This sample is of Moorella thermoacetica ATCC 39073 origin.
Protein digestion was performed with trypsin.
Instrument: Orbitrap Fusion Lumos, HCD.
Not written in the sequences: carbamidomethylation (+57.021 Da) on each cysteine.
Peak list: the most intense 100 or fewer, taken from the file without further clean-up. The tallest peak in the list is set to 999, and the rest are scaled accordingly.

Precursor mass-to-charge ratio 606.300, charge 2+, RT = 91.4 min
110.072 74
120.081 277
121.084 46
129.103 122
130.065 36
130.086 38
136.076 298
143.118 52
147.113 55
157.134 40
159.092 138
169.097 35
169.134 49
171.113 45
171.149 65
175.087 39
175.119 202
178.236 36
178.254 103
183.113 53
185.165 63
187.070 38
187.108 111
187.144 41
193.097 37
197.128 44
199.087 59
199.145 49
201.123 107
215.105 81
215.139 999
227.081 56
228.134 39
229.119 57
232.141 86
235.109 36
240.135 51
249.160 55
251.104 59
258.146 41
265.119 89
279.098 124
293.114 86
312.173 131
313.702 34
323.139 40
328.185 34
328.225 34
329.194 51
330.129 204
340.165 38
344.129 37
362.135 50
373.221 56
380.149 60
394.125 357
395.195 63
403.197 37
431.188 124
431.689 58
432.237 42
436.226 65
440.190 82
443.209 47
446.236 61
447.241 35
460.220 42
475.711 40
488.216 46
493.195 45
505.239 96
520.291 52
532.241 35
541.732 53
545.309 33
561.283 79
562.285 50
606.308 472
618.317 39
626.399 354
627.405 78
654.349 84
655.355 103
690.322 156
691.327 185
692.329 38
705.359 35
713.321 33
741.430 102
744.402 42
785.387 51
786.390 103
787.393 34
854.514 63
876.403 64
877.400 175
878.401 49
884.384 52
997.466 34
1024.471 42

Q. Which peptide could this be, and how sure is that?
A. YESLGYGNLPV [almost certain]

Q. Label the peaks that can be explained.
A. 215.139 = y2, 606.308 = p^2, 136.076 = immonium Y, 265.119 = a2, 293.114 = b2, 380.149 = b3, 884.384 = b8, 240.135 = int. SLG-H2O, 362.135 = b3-H2O, 197.128 = y2-H2O, 258.146 = int. SLG, 532.241 = b5-H2O, 997.466 = b9, 328.225 = y3, 713.321 = b6

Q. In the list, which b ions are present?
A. b2, b3, b6, b8 and b9.

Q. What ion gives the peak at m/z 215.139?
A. The ion observed at m/z 215.139 is y2. It represents the last 2 residues (PV), charge 1+.

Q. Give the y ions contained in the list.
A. y2 and y3.

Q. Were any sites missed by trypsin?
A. There are none.